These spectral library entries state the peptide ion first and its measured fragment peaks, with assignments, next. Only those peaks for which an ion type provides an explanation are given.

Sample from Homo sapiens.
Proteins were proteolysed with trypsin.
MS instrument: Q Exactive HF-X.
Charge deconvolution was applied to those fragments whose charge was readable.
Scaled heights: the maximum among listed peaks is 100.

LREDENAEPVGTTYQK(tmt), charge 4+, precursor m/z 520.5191
101.07|8 = imm. Q
102.06|32 = imm. E
112.09|6 = imm. R-NH3
136.08|84 = imm. Y
230.17|100 = whole tag
244.16|5 = y2-NH3++
253.17|12 = b2-NH3
254.15|13 = internal-PVG
376.28|82 = y1
487.31|28 = y2-NH3
504.34|58 = y2
514.26|22 = b4
615.31|8 = a5
643.31|24 = b5
667.40|20 = y3
757.35|42 = b6
768.45|12 = y4
800.39|28 = a7
828.39|16 = b7
926.52|20 = y6
929.43|16 = a8
957.43|21 = b8
Certainty: 0.99

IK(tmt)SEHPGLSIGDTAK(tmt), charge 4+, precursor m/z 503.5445
110.07|50 = imm. H
145.10|8 = internal-TA-CO
155.08|19 = internal-PG
173.06|3 = internal-GD
173.09|3 = internal-TA
173.13|4 = internal-LS-CO
189.09|4 = internal-SE-CO
199.07|4 = internal-SE-H2O
201.12|3 = internal-LS
217.08|4 = internal-SE
230.17|47 = whole tag
258.15|3 = internal-GLS
268.17|8 = internal-PGL
355.20|8 = internal-PGLS
376.28|100 = y1
447.31|64 = y2
471.35|6 = b2
489.78|14 = b7++
530.35|3 = y3-H2O
548.36|14 = y3
558.38|4 = b3
645.38|7 = y4-H2O
659.43|6 = a4
687.43|21 = b4
702.40|10 = y5-H2O
711.40|5 = internal-K(tmt)SEH
720.41|4 = y5
796.49|47 = a5
824.48|68 = b5
1063.65|20 = a8
1091.64|22 = b8
1150.68|8 = a9
1160.67|44 = b9-H2O
1178.68|27 = b9
1273.75|4 = b10-H2O
1348.78|4 = b11
Certainty: 0.99

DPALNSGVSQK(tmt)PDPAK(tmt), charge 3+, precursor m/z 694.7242
101.07|10 = imm. Q
185.09|30 = a2
213.09|50 = b2
230.17|90 = whole tag
256.13|6 = a3
266.11|19 = b3-H2O
284.12|91 = b3
376.28|26 = y1
397.21|8 = b4
447.31|6 = y2
544.37|100 = y3
573.36|6 = internal-SQK(tmt)
756.45|23 = y5
1113.71|8 = y6
1328.80|17 = y8
1484.89|10 = y10
1571.92|14 = y11
1685.96|16 = y12
Certainty: 0.99

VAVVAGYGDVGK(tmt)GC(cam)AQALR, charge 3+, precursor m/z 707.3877
136.08|13 = imm. Y
143.12|29 = a2
171.11|85 = b2
175.12|27 = y1
230.17|100 = whole tag
270.18|52 = b3
341.22|12 = internal-AVVA
775.39|8 = y7
1189.67|21 = y9
1288.74|52 = y10
1403.76|7 = y11
1460.79|28 = y12
1623.85|12 = y13
1680.87|45 = y14
1751.91|51 = y15
Certainty: 0.99